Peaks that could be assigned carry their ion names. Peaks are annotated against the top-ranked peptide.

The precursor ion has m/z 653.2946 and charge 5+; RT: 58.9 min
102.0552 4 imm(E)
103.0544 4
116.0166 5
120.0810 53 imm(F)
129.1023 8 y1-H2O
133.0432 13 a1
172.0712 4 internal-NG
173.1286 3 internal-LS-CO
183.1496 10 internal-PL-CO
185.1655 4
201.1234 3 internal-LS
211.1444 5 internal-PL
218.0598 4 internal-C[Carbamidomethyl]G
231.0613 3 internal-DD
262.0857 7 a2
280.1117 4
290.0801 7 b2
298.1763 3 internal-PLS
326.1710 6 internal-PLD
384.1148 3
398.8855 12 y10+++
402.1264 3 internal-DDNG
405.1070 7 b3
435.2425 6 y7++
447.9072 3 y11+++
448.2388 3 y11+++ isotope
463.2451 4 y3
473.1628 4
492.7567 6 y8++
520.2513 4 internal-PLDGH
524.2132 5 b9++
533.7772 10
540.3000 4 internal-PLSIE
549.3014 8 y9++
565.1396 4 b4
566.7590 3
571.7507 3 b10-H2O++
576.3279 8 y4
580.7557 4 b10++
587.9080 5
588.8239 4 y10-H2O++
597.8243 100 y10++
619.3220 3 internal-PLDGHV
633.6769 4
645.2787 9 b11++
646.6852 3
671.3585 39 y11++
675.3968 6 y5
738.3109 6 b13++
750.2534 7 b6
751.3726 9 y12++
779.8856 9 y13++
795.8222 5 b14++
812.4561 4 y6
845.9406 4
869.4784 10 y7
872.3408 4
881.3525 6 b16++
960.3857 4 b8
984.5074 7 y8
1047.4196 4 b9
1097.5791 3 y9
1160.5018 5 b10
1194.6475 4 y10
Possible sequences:
- C[Carbamidomethyl]EDC[Carbamidomethyl]GKPLSIEADDNGC[Carbamidomethyl]FPLDGHVLC[Carbamidomethyl]RK: 0.99
Modifications: carbamidomethylation on C1, carbamidomethylation on C4, carbamidomethylation on C17 and carbamidomethylation on C26
Monoisotopic mass: 3261.4311 Da
Explained intensity: 89%
Bonds covered: 21 of 27
From protein: Zyxin (ZYX, Q15942)
Location: 537-564
Measured neutral mass: 3261.437 Da
Residues whose order the peaks leave open: C1-E2, G5-K6, P7-L8, A12-D13, C26-K28

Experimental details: The sample was obtained from Homo sapiens. Recorded for this sample: extract: whole proteome; method: triplex SILAC (light/medium/heavy), basic reversed-phase fractionation, Q Exactive; silac mix: light DMSO, medium lenalidomide 1 uM, heavy lenalidomide 10 uM; fraction: 03. Cleavage enzyme: trypsin. MS/MS fragmentation: HCD.